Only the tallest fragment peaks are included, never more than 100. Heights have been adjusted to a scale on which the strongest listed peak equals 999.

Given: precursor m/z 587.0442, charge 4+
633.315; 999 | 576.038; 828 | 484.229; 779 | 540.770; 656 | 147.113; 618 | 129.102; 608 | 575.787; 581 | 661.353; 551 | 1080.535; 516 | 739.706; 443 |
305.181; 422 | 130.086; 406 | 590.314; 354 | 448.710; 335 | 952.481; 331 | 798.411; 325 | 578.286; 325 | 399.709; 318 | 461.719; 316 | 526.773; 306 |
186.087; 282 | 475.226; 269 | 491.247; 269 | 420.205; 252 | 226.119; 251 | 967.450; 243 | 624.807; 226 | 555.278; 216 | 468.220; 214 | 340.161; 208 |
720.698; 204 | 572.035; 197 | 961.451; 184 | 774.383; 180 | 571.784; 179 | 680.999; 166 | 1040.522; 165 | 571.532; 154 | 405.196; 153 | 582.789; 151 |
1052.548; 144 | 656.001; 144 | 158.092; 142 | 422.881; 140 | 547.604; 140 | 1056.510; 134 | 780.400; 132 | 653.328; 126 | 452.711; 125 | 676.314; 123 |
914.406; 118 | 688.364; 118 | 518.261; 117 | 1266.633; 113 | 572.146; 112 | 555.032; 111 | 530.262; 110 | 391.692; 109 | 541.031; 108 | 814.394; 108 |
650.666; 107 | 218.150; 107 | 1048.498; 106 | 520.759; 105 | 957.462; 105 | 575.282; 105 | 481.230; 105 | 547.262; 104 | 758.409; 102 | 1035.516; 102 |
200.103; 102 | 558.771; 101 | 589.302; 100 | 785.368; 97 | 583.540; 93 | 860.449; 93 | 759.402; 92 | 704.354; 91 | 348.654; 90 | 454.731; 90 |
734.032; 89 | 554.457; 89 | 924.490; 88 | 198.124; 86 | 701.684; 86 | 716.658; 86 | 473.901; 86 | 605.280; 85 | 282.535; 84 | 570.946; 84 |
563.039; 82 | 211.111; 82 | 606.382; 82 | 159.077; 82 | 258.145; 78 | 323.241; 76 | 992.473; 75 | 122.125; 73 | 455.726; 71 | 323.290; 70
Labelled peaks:
y1 +K 147.113
y2 +A 218.150
y3 +S 305.181
y4 +D 420.205
y5 +A 491.247
y6 +V 590.314
y7 +A 661.353
y8 +H 798.411
y8²⁺ 399.709
y10 +NQ 1040.522
y10²⁺ 520.759
y12²⁺ +PQ 633.315
y18³⁺ 656.001
y19³⁺ +H 701.684
y20³⁺ +G 720.698
y21³⁺ +G 739.706
y21⁴⁺ 555.032
b2 +[Carbamidomethyl]-AG 186.087
b6²⁺ 348.654
b7²⁺ +L 405.196
b8²⁺ +S 448.710
b9 +A 967.450
b9²⁺ 484.229
b10 +I 1080.535
b10²⁺ 540.770
b11²⁺ +P 589.302
b12²⁺ +Q 653.328
b13³⁺ +N 473.901
b14²⁺ +Q 774.383
b19³⁺ 680.999
y1-H2O 129.102
y1-NH3 130.086
y8-H2O 780.400
y9-H2O²⁺ 454.731
y11-H2O²⁺ 575.787
y12-NH3²⁺ 624.807
b9-H2O²⁺ 475.226
a2 158.092
a10 1052.548
prec-NH3⁴⁺ 582.789
SA internal 159.077
PQ-CO internal 198.124
PQ internal 226.119
PQN internal 340.161
PQNQ internal 468.220
PQNQH internal 605.280
PQNQHA internal 676.314
y21⁴⁺ iso1 555.278
Best hit: [Carbamidomethyl]-AGGHC[Carbamidomethyl]RLSAIPQNQHAVADSAK
Chance of being right: 80%
Alternatives: AGGH[Carbamidomethyl]C[Carbamidomethyl]RLSAIPQNQHAVADSAK 5%
These differ only in where the modification sits.
From protein: Talin-1 isoform X1 (LOC113499982, A0A7E5W6Y1)
Position in protein: 1954-1975
Organism: Trichoplusia ni

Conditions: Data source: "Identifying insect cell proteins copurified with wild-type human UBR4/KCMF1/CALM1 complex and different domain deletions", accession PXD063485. Sample origin: Trichoplusia ni. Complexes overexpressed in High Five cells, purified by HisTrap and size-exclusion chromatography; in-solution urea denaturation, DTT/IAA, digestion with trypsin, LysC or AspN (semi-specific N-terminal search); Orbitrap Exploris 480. Sample conditions: strain: High Five cells; material: purified recombinant human UBR4/KCMF1/CALM1 complex with copurified insect proteins; extract: HisTrap affinity and size-exclusion purification. Digestion was done with trypsin. Spectra were acquired by HCD fragmentation; the instrument was Orbitrap Exploris 480.